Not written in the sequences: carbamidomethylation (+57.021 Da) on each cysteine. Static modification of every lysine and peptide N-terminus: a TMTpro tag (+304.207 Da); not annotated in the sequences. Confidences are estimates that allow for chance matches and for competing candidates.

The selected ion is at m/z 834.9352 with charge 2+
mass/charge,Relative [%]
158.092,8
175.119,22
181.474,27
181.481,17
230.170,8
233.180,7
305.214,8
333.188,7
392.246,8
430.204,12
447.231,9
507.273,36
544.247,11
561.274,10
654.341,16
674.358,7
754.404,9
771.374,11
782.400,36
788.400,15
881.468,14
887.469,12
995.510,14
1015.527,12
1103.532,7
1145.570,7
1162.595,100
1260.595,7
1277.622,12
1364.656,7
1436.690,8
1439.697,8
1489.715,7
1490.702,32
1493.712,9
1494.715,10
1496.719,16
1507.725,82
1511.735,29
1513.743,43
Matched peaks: 175.119 y1 | 333.188 y3 | 447.231 y4 | 561.274 y5 | 674.358 y6 | 788.400 y7 | 887.469 y8 | 1015.527 y9 | 1162.595 y10 | 1277.622 y11 | 392.246 b1 | 507.273 b2 | 654.341 b3 | 782.400 b4 | 881.468 b5 | 995.510 b6 | 158.092 y1-NH3 | 430.204 y4-NH3 | 544.247 y5-NH3 | 771.374 y7-NH3 | 1145.570 y10-NH3 | 1260.595 y11-NH3 | 754.404 a4 | 305.214 tag ion
Proposed peptide: SDFQVNLNNASR [very high]
Elemental formula: C64[13C]7H114N20[15N]2O24
Mass error: +0.4 ppm
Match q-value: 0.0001
Precursor neutral mass: 1667.856 Da

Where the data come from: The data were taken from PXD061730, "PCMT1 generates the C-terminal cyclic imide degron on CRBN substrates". Organisms in this study: Homo sapiens and Mus musculus. Urea lysis, reduction and alkylation, methanol-chloroform precipitation, Lys-C/trypsin digestion, TMTpro 16-plex labelling, high-pH reverse-phase fractionation into 20 pooled fractions, LC-MS/MS on an Orbitrap Eclipse. The protease here was trypsin. Instrument: Orbitrap Eclipse (fragmentation by HCD).